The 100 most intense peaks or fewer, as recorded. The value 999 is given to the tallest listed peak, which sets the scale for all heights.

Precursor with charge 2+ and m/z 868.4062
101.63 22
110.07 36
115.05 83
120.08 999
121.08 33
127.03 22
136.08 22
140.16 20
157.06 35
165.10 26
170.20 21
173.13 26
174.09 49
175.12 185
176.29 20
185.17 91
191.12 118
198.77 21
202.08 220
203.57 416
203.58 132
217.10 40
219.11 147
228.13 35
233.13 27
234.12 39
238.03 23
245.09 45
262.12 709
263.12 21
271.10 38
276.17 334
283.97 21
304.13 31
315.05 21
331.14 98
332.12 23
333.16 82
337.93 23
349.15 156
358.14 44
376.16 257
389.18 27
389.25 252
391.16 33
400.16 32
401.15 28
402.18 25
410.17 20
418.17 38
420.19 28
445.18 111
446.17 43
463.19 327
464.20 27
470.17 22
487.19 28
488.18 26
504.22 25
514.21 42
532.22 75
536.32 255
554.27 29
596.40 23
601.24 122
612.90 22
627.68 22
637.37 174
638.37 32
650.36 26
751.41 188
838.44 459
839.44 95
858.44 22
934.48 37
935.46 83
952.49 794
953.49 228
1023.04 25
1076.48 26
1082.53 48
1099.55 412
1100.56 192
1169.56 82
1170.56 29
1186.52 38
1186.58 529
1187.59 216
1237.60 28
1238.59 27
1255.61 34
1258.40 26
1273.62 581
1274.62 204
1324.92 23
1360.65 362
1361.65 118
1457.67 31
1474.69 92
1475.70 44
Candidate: [Carbamyl]-AFNSSSFNSNTFLTR, near certain
Molecular formula: C75H110N22O26 | Calculated monoisotopic mass: 1734.7962 Da | Mass error: +1.0 ppm | Matched intensity: 79% | Cleavages seen: 14 of 14 | Protein: Ran GTPase-activating protein 1 (RANGAP1, P46060) | Residues: 501-515 | Precursor neutral mass: 1734.798 Da | Order not fixed by the main ion series: none
Fragment ions: immonium F = 120.08; y8 = 952.49; b2 = 262.12; y11 = 1273.62; y10 = 1186.58; y7 = 838.44; y9 = 1099.55; y12 = 1360.65; y2 = 276.17; b4 = 463.19; b3 = 376.16; y4 = 536.32; y3 = 389.25; y8 13C = 953.49; internal NS = 202.08; y10 13C = 1187.59; y11 13C = 1274.62; y9 13C = 1100.56; y6 = 751.41; y1 = 175.12; y5 = 637.37; internal FNS = 349.15; y12 13C = 1361.65; b4-H2O = 445.18; internal FNS-H2O = 331.14; y7 13C = 839.44; y13 = 1474.69; y8-NH3 = 935.46; b1 = 115.05; y10-NH3 = 1169.56; b5-H2O = 532.22; internal NS-CO = 174.09; y9-NH3 = 1082.53; y13 13C = 1475.70; b4-NH3 = 446.17; a2 = 234.12; y8-H2O = 934.48; y11-H2O = 1255.61; immonium F 13C = 121.08; y5 13C = 638.37; y13-NH3 = 1457.67; y10-NH3 13C = 1170.56; b4 13C = 464.20; b2 13C = 263.12

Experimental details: organism=Homo sapiens. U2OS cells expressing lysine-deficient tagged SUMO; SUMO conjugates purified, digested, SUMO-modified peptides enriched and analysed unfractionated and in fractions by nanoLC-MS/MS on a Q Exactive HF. Protease: trypsin. Peptide fragmentation: HCD.